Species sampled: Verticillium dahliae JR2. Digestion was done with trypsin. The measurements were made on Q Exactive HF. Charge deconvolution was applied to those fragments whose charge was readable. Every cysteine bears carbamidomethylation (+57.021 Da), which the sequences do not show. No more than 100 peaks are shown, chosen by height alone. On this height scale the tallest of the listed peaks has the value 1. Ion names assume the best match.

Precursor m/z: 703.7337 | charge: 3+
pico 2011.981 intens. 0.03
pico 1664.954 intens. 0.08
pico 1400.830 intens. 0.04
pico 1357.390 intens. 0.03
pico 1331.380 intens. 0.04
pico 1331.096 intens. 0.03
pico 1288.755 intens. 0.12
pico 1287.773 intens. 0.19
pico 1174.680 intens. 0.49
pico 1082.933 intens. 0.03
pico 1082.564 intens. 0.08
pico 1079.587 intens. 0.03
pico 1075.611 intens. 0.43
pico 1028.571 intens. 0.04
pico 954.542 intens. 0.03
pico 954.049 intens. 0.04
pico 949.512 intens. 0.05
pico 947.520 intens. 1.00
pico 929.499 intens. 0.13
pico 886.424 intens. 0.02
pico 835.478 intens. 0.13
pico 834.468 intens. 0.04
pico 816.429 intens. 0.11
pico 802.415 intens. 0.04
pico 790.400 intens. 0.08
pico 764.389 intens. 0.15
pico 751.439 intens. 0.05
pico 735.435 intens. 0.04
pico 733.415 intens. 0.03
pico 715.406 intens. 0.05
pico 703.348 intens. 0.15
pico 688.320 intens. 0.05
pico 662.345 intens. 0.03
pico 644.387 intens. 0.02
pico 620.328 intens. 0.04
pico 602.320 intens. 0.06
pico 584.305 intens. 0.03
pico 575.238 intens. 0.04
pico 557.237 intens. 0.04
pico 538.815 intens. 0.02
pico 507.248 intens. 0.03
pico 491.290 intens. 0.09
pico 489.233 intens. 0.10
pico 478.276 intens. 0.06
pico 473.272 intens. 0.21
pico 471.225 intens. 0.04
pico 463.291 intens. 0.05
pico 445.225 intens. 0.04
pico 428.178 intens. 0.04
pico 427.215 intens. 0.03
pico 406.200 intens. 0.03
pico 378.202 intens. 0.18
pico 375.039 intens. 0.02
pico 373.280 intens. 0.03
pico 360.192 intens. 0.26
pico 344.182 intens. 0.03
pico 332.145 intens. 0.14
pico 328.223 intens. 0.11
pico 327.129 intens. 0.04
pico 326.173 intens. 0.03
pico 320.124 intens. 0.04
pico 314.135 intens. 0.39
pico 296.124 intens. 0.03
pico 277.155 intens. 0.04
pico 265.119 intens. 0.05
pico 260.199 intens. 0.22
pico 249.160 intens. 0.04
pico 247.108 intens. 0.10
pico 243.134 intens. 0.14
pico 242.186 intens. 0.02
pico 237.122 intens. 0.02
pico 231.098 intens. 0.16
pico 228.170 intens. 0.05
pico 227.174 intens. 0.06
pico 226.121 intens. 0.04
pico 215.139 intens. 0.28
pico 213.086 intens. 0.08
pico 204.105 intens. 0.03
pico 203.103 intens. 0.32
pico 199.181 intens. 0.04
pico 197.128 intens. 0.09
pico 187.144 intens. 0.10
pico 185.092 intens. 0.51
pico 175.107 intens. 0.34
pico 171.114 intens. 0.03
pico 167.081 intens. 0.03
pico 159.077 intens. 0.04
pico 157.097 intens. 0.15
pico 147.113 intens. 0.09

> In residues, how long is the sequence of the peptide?
It has 18 residues.

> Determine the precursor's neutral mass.
2108.179 Da; that is (m/z − 1.00728) times 3.

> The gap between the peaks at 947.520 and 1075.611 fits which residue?
Gap 128.091: lysine (K), residue mass 128.095.

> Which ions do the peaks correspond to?
- y1, 147.113
- a2, 175.107
- b2-18, 185.092
- y3^2, 187.144
- internal TL-18, 197.128
- internal LI-28, 199.181
- b2, 203.103
- b2+i, 204.105
- internal PD, 213.086
- internal TL, 215.139
- internal LI, 227.174
- internal VK, 228.170
- internal TE, 231.098
- internal YT-28, 237.122
- y2-18, 242.186
- internal EL, 243.134
- internal YT-18, 247.108
- internal LY-28, 249.160
- y2, 260.199
- internal YT, 265.119
- internal LY, 277.155
- b3-18, 314.135
- internal TEL-18, 326.173
- internal PDN, 327.129
- internal TLI, 328.223
- b3, 332.145
- internal TEL, 344.182
- internal LYT-18, 360.192
- y3, 373.280
- internal LYT, 378.202
- b4-18, 427.215
- internal PDNT, 428.178
- b4, 445.225
- internal TELY, 507.248
- y11^2, 644.387
- y6, 735.435
- y13^2, 751.439
- y8-18, 929.499
- y8, 947.520
- y16^2, 954.049
- y9, 1075.611
- y10, 1174.680
- y11, 1287.773
- y12, 1400.830
- y14, 1664.954

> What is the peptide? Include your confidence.
TTELYTLIVKPDNTFIIK, high, 99%

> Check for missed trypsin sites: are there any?
Missed cleavages: none.